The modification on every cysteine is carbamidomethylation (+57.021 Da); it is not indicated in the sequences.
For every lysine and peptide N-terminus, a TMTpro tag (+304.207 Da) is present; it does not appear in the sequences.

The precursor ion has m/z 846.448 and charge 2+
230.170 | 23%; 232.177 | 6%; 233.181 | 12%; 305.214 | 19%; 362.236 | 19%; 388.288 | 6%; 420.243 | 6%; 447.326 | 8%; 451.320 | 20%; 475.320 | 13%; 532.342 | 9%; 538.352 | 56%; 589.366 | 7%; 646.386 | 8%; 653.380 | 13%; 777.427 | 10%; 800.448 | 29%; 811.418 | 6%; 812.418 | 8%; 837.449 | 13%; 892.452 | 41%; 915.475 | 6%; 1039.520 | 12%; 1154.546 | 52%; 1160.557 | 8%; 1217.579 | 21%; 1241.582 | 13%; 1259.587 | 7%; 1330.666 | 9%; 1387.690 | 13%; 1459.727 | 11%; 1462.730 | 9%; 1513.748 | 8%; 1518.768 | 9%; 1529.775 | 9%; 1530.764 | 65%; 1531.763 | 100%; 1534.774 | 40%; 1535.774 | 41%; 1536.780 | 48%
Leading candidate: GLGGGMDFDSK
Conf.: 99%
Modified residues: only the fixed ones | Molecular formula: C61[13C]14H120N14[15N]4O23S | Calculated monoisotopic mass: 1690.8846 Da | Backbone bonds with an ion: 10 of 10 | Protein: NAD-dependent protein deacetylase sirtuin-2 (Sirt2, Q8VDQ8) | Species: Mus musculus | Neutral mass: 1690.881 Da | Residues the ladder does not order: none
Peak identities:
* 305.214 = tag ion
* 362.236 = b1
* 447.326 = a2
* 451.320 = y1
* 475.320 = b2
* 532.342 = b3
* 538.352 = y2
* 589.366 = b4
* 646.386 = b5
* 653.380 = y3
* 777.427 = b6
* 800.448 = y4
* 837.449 = precursor-H2O²⁺
* 892.452 = b7
* 915.475 = y5
* 1039.520 = b8
* 1154.546 = b9
* 1160.557 = y8
* 1217.579 = y9
* 1241.582 = b10
* 1330.666 = y10

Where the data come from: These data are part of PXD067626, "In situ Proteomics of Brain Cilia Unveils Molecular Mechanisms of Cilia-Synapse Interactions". Species of origin: Mus musculus. Sample conditions: extract: streptavidin-enriched biotinylated proteins; fraction: fraction 5. Proteins were subjected to digestion with trypsin. Fragmented using HCD.